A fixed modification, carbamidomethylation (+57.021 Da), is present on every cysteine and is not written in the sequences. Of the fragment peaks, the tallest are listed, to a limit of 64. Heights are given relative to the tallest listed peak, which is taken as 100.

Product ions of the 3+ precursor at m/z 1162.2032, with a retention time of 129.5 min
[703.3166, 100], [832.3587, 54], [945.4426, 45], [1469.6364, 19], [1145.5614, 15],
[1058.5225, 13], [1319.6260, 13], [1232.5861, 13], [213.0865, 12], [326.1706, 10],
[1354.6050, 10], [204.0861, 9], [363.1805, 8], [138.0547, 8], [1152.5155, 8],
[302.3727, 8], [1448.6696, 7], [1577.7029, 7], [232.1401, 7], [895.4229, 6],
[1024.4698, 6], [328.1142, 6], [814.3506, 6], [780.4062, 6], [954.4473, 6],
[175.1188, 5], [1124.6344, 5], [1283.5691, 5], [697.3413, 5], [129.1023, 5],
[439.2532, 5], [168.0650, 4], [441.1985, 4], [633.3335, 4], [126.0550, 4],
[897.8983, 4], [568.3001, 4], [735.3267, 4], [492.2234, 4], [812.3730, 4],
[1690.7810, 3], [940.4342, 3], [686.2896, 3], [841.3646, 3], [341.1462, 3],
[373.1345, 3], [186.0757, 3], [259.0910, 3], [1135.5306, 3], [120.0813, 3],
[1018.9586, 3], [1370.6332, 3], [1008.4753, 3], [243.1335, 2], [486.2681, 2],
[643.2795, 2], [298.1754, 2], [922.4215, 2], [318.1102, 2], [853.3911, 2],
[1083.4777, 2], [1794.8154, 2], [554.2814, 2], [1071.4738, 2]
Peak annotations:
imm(F) 120.08
y1 175.12
internal-DP 213.09
y2 232.14
internal-LE 243.13
internal-EE 259.09
internal-MAD 318.11
internal-PDL 326.17
internal-DPD 328.11
internal-EPN 341.15
y3 363.18
internal-DEQ 373.13
internal-PDLL 439.25
internal-DPDL 441.20
b4 486.27
y4 492.22
internal-PDLLE 568.30
b5 633.33
y6-17 686.29
internal-PDLLEE 697.34
y6 703.32
b12^2 735.33
b6 780.41
y7-18 814.35
y7 832.36
b14^2 841.36
b7 895.42
b15^2 897.90
y8 945.44
b16^2 954.45
y18^2 1008.48
b17^2 1018.96
b8 1024.47
y9 1058.52
b18^2 1083.48
y10 1145.56
b9 1152.52
y11 1232.59
b10 1283.57
y12 1319.63
b11 1354.61
y13 1448.67
b12 1469.64
y14 1577.70
y15 1690.78
b15 1794.82
Plausible peptides:
1) KTQQFFDEQMADPDLLEESSSLLEPNEMGR | 99%
Formula: C148H230N38O55S2
Monoisotopic mass: 3483.5810 Da
Precursor error: +1.9 ppm
Share of listed intensity explained: 86%
Cleavages seen: 24 of 29
Protein: V-type proton ATPase subunit a (Atp6v0a1, Q3TY98)
Taxon: Mus musculus
Measured neutral mass: 3483.588 Da
Order not shown by the fragments: K1-Q4, P13-D14, P25-N26

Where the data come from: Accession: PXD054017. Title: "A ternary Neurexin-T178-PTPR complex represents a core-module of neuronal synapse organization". Species in the dataset: Mus musculus and Rattus norvegicus. Recorded for this sample: material: brain membrane fraction; treatment: none (input membranes); method: Q Exactive HF-X, HCD top25. The sample was digested using trypsin. Fragmentation technique: HCD.